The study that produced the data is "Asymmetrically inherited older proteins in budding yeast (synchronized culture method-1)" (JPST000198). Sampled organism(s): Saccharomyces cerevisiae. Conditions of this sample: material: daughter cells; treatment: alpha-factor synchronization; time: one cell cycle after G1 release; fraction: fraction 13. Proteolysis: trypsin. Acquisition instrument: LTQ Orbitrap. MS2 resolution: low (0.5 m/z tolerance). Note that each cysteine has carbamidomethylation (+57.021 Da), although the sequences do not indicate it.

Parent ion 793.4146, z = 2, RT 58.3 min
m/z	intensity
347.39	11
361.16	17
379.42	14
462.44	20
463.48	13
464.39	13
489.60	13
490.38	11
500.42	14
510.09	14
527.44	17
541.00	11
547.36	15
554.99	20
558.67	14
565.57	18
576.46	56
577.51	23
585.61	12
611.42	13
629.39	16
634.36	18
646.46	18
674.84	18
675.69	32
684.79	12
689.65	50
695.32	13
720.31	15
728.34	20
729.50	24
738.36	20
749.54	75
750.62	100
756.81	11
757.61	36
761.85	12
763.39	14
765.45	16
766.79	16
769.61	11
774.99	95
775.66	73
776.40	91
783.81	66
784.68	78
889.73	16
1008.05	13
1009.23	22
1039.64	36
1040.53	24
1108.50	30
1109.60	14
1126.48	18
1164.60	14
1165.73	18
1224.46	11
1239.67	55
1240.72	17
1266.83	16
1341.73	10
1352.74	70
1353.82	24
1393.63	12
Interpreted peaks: 347.39 (y3) | 547.36 (y5) | 634.36 (b6) | 763.39 (b7) | 1039.64 (b9) | 1126.48 (b10) | 1239.67 (b11) | 1352.74 (b12) | 1108.50 (b10-H2O) | 784.68 (precursor-H2O 2+) | 1040.53 (b9 13C) | 1109.60 (b10-H2O 13C) | 1240.72 (b11 13C) | 1353.82 (b12 13C)
Candidate: GGTFRDEYISIISK
Certainty: 0.99
PTMs: none
Chemical formula: C71H112N18O23
Monoisotopic mass: 1584.8148 Da
Precursor error: -0.1 ppm
Share of listed intensity explained: 25%
Backbone bonds with an ion: 6 of 13
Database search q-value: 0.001
Source protein: GRASP65 homolog protein 1 (GRH1, Q04410)
Location: 133-146
Taxon: Saccharomyces cerevisiae
Precursor neutral mass: 1584.815 Da
Order not fixed by the main ion series: G1-D6, Y8-I9, S13-K14